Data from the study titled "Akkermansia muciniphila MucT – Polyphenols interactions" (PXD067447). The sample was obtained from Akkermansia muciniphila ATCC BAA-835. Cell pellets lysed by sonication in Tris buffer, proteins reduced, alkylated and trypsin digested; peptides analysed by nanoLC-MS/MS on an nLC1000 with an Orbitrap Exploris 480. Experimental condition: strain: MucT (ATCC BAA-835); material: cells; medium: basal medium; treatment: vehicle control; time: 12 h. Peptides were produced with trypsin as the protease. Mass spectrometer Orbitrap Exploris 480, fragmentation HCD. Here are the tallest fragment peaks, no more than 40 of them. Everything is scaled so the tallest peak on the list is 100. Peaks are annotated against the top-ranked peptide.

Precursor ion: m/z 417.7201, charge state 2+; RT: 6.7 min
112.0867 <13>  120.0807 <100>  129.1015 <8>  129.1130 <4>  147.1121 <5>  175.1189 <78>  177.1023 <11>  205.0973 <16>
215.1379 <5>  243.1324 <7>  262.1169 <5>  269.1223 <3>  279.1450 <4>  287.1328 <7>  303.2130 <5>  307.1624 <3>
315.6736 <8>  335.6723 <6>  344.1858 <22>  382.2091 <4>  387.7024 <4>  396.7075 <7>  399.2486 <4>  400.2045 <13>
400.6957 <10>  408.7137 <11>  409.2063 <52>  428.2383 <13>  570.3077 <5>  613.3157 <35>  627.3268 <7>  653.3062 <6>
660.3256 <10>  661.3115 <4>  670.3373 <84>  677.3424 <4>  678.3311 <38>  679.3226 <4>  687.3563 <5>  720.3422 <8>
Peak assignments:
* 175.1189 = y(1) +R
* 315.6736 = y(5)(2+)
* 687.3563 = y(6) +G
* 344.1858 = y(6)(2+)
* 205.0973 = b(2) +FG
* 262.1169 = b(3) +G
* 660.3256 = b(6) +QNR
* 428.2383 = y(3)-17
* 613.3157 = y(5)-17
* 307.1624 = y(5)-17(2+)
* 670.3373 = y(6)-17
* 335.6723 = y(6)-17(2+)
* 177.1023 = a(2)
* 408.7137 = precursor-18(2+)
* 409.2063 = precursor-17(2+)
* 112.0867 = immonium R-17
* 120.0807 = immonium F
* 129.1130 = immonium R
Best hit: FGGQNRR (good, 85%) / none of these (speculative, 15%)
Monoisotopic mass: 833.4256 Da
Precursor error: +0.0 ppm
Matched intensity: 74%
Protein match: Polyribonucleotide nucleotidyltransferase (pnp, B2UNA9)
Residues: 394-400
Species: Akkermansia muciniphila
Measured neutral mass: 833.426 Da